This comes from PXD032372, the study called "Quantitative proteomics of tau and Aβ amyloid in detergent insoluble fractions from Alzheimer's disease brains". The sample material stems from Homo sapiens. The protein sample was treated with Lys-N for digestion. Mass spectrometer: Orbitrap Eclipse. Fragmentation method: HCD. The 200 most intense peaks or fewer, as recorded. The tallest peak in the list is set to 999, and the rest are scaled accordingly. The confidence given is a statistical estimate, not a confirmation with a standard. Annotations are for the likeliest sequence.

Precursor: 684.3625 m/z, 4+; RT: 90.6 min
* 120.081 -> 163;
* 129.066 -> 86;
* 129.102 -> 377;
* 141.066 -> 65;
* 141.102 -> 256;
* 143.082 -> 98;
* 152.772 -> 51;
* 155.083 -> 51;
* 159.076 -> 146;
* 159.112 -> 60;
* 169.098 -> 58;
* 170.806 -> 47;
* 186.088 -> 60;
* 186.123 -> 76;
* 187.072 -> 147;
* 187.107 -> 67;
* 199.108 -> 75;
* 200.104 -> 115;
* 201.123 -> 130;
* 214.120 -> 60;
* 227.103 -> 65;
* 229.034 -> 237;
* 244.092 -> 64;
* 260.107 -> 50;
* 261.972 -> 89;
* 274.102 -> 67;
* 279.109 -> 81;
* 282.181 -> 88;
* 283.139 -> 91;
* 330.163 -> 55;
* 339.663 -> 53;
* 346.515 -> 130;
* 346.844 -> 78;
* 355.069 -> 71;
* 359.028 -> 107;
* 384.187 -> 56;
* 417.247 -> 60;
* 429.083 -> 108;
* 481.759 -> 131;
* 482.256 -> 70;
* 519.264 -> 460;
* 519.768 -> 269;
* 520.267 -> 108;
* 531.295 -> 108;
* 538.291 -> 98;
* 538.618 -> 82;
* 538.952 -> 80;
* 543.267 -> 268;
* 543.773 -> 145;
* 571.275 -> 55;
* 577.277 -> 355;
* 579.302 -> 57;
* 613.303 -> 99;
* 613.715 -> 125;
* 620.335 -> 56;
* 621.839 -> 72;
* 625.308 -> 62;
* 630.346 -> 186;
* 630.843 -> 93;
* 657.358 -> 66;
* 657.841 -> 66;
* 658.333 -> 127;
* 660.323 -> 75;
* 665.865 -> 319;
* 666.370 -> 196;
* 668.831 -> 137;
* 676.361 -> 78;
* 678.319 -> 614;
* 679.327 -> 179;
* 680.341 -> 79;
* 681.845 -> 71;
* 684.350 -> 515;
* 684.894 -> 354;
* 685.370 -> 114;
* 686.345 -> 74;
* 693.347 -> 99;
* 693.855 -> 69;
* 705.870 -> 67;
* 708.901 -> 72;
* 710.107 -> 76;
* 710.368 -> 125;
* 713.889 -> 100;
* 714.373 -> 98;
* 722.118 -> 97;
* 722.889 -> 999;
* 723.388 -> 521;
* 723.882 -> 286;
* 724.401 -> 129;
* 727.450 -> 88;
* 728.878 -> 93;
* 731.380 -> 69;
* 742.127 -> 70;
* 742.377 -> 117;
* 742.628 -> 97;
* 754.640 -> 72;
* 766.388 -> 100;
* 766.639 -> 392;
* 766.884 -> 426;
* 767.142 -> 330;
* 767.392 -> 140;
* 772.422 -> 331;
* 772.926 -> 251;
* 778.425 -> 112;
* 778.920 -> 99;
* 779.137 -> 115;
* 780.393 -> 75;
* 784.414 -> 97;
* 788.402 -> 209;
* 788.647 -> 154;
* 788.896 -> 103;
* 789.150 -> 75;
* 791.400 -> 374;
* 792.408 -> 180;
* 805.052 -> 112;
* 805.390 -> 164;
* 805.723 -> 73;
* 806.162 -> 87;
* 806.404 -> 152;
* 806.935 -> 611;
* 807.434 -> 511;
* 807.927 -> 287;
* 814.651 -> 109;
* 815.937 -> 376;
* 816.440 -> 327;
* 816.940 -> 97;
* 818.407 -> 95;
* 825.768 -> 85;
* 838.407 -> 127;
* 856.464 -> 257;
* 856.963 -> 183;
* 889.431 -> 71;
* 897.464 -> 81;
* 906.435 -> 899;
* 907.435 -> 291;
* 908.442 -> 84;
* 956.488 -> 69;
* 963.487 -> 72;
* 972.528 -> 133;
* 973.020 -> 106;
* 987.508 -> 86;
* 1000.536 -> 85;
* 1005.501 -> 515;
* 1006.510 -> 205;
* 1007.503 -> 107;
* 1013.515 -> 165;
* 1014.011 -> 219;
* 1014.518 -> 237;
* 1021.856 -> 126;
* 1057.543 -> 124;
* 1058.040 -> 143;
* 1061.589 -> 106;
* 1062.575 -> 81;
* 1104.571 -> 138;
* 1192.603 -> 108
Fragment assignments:
  722.889 b14^2
  906.435 y7
  678.319 y5
  806.935 b16-H2O^2
  723.388 b14^2 M+1
  1005.501 y8
  807.434 b16-H2O^2 M+1
  815.937 b16^2
  791.400 y6
  577.277 y4
  772.422 b15^2
  816.440 b16^2 M+1
  665.865 b13^2
  907.435 y7 M+1
  856.464 b17-H2O^2
  141.102 b3-H2O^2
  772.926 b15^2 M+1
  788.402 b8-H2O
  1006.510 y8 M+1
  666.370 b13^2 M+1
  630.346 b12^2
  856.963 b17-H2O^2 M+1
  792.408 y6 M+1
  679.327 y5 M+1
  120.081 imm(F)
  159.076 int TG
  1104.571 y9
  972.528 b19^2
  481.759 b9^2
  531.295 b10^2
  1061.589 b10
  713.889 b14-H2O^2
  714.373 b14-NH3^2
  816.940 b16^2 M+2
  630.843 b12^2 M+1
  282.181 b3-NH3
  908.442 y7 M+2
  186.123 b2
  199.108 int PT
  780.393 y14-NH3^2
  621.839 b12-NH3^2
  956.488 y17-NH3^2
  187.107 int VS
  657.358 b13-NH3^2
  141.066 int TG-H2O
  186.088 int AN
  159.112 int VS-CO
  214.120 int NV
  417.247 y3
  169.098 b2-NH3
  384.187 int PTAN
  330.163 int DLT
  339.663 y5^2
  260.107 int GMA
Match: GKLTGMAFRVPTANVSVVDLTC(cam)RLE (prob. 60%); or (cam)-KLTGMAFRVPTANVSVVDLTC(cam)RLE (prob. 5%); or K(cam)LTGMAFRVPTANVSVVDLTC(cam)RLE (prob. 5%); or anything else (prob. 30%)
Measured neutral mass: 2733.421 Da